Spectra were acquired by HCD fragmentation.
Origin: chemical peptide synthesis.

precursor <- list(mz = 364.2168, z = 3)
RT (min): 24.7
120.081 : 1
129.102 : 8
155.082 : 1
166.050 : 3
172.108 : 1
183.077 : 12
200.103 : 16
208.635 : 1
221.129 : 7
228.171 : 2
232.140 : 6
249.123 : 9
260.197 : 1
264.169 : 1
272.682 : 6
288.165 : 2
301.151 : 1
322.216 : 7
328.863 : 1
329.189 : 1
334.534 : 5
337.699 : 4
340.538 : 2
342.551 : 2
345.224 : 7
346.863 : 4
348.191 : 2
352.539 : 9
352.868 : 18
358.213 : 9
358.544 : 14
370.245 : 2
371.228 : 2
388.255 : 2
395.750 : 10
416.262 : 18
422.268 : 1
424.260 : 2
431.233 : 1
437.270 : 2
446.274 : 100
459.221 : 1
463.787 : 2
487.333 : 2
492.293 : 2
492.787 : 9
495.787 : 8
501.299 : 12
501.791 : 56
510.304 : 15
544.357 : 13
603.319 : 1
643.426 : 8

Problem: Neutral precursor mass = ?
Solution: The neutral mass is 1089.629 Da, from (m/z − 1.00728) × 3.

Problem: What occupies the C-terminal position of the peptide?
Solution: R = arginine.

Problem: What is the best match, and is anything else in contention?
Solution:
#1 AQTFVKAIGR [high, 99%]

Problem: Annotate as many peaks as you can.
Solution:
- 120.08: imm F
- 172.11: a2
- 183.08: b2-NH3
- 200.10: b2
- 208.64: y4²⁺
- 221.13: internal-TF-CO
- 228.17: internal-VK
- 232.14: y2
- 249.12: internal-TF
- 264.17: y5-NH3²⁺
- 272.68: y5²⁺
- 301.15: b3
- 322.22: y6²⁺
- 329.19: b6-H2O²⁺
- 340.54: y9³⁺
- 345.22: y3
- 348.19: internal-TFV
- 358.21: prec-H2O³⁺
- 358.54: prec-NH3³⁺
- 370.25: internal-KAIG
- 395.75: y7²⁺
- 416.26: y4
- 437.27: y8-H2O²⁺
- 446.27: y8²⁺
- 501.30: y9-H2O²⁺
- 501.79: y9-NH3²⁺
- 510.30: y9²⁺
- 544.36: y5
- 643.43: y6